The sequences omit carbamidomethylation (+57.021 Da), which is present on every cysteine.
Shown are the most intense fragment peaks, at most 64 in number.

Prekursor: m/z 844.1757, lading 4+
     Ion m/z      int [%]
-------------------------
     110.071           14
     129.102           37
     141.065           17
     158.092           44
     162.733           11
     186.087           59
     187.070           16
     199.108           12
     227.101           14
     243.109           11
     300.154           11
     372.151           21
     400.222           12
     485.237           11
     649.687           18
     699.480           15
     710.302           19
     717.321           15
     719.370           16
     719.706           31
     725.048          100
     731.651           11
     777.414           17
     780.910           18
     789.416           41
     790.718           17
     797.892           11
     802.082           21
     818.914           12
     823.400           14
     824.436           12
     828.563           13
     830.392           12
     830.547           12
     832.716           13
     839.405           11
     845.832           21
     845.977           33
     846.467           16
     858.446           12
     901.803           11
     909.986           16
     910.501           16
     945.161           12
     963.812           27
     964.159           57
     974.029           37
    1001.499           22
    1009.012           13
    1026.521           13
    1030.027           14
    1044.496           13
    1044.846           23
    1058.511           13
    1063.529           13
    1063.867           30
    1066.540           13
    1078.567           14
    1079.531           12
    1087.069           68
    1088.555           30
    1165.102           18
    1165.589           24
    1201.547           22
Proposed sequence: NAGEIGEMKDGVPEGAQLQGPVHRNPTYRPR (0.90)
Chemical formula: C143H229N47O46S | Monoisotopic mass: 3372.6746 Da | Error: -0.3 ppm | Cleavages seen: 11 of 30 | Protein match: Isoform 2 of Y-box-binding protein 3 (YBX3, P16989-2) | Position in protein: 191-221 | Organism: Homo sapiens | Measured neutral mass: 3372.674 Da | Order taken from the database: N1-A2, G6-E7, M8-D10, G11-V12, P13-E14, G15-A16, Q19-R31
Identified fragments: imm. H 110.071 | a2 158.092 | b2 186.087 | internal-GE 187.070 | internal-PT 199.108 | internal-PE 227.101 | b3 243.109 | internal-GEI 300.154 | b4 372.151 | b5 485.237 | y17+++ 649.687 | y19+++ 725.048 | y13-NH3++ 780.910 | y13++ 789.416 | y14++ 845.977 | y24+++ 901.803 | y15++ 909.986 | y26+++ 963.812 | y17++ 974.029 | y27+++ 1001.499 | y18-NH3++ 1030.027 | y29+++ 1063.529 | y29+++ isotope 1063.867 | y19-NH3++ 1078.567 | y19++ 1087.069 | y21++ 1165.102 | b12 1201.547

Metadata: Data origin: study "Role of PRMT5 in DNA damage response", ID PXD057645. This one is from Homo sapiens. The study examines PRMT5, a symmetric arginine dimethyltransferase, and its interacting nuclear and mitochondrial proteins in human cells, and evaluates arginine methylation of these partners. Digestion: trypsin. Measured on Orbitrap Exploris 240 (HCD).